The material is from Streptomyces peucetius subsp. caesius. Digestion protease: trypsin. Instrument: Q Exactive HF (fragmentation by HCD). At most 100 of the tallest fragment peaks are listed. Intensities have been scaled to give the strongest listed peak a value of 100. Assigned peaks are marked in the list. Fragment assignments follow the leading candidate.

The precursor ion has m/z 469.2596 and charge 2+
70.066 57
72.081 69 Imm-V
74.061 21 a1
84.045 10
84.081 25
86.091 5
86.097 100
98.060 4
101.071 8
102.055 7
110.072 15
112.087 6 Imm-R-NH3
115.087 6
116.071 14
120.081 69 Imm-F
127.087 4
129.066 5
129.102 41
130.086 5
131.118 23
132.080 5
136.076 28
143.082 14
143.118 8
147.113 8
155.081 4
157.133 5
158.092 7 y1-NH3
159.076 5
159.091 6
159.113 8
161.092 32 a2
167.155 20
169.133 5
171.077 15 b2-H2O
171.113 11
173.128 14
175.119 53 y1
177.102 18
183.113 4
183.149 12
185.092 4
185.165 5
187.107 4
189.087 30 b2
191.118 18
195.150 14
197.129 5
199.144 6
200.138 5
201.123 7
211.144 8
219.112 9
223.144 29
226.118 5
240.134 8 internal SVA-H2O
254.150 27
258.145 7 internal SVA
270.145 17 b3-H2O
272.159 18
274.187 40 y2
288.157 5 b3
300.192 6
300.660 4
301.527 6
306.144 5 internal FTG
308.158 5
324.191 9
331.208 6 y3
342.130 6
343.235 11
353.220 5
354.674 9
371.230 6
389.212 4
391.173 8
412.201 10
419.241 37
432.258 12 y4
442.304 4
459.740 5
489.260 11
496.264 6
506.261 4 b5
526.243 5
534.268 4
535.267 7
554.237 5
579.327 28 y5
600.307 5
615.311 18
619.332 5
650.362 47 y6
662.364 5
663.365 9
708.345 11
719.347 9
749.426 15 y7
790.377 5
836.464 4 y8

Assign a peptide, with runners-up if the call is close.
TSVAFTGVR (confidence 0.99)

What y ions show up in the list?
y1, y2, y3, y4, y5, y6, y7 and y8.